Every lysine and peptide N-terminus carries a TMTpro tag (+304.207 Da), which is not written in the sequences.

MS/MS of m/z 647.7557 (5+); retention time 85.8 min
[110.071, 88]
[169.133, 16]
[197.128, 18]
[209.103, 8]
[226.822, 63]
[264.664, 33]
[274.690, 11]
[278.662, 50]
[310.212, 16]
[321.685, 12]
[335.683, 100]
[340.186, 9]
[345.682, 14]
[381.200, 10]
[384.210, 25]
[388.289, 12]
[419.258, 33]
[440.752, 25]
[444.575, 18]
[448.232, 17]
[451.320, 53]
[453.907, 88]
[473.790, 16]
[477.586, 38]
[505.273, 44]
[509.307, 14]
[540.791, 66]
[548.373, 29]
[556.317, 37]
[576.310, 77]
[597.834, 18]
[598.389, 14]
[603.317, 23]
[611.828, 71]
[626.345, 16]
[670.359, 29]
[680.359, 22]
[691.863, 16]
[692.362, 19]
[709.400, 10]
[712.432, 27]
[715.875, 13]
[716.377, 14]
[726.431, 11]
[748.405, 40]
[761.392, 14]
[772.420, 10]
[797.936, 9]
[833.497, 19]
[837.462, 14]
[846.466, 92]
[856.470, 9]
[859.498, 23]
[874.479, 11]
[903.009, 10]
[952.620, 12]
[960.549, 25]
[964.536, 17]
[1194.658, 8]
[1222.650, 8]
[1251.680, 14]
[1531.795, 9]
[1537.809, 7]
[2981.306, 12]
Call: GGHNPLEAAAHAIPVLMGPHTFNFK, probability 0.99
Modified residues: only the fixed ones
Calculated mass: 3233.7417 Da
Precursor mass error: +0.1 ppm
Intensity explained: 78%
Bond coverage: 22 of 24
Annotation: imm. H (110.071), PV-CO internal (169.133), PV internal (197.128), AH internal (209.103), b3^2+ (278.662), IPV internal (310.212), b4^2+ (335.683), PLE internal (340.186), b5^2+ (384.210), b2 (419.258), b6^2+ (440.752), y1 (451.320), b11^3+ (453.907), b12^3+ (477.586), b7^2+ (505.273), b8^2+ (540.791), b3 (556.317), b9^2+ (576.310), y7^2+ (597.834), y2 (598.389), b10-NH3^2+ (603.317), b10^2+ (611.828), y8^2+ (626.345), b4 (670.359), b11^2+ (680.359), y9^2+ (691.863), y9^2+ 13C (692.362), y3 (712.432), b12^2+ (715.875), b12^2+ 13C (716.377), y10^2+ (748.405), b13^2+ (772.420), y11^2+ (797.936), y12-H2O^2+ (837.462), y12^2+ (846.466), y4 (859.498), y13^2+ (903.009), y5 (960.549), y7 (1194.658), b10 (1222.650), y8 (1251.680)

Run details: The digest was prepared with trypsin. The mass spectrometer used for acquisition was Orbitrap Fusion Lumos.